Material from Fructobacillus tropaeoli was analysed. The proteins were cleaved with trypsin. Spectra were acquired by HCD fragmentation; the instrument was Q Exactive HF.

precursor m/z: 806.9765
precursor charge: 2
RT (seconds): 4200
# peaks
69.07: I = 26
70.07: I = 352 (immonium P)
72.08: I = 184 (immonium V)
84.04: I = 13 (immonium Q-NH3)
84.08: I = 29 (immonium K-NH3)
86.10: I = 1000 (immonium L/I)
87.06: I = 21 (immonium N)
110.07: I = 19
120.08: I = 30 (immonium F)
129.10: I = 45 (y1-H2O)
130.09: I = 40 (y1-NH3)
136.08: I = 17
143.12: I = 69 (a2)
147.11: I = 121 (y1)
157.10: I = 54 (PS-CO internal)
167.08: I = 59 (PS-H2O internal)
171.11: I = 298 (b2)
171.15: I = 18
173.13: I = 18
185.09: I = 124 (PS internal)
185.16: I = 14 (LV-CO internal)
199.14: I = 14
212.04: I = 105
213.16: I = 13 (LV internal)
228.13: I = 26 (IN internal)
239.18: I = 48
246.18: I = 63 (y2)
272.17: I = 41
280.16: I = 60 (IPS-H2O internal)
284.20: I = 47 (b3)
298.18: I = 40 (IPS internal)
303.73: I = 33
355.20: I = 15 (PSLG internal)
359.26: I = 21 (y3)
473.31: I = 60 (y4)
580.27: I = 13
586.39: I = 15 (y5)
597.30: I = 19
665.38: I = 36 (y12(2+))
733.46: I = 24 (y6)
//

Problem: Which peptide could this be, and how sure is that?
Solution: VAIPSLGNQFINLVK (confidence 99%)

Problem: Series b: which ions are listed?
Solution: b2 and b3.

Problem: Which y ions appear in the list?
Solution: y1, y2, y3, y4, y5, y6 and y12.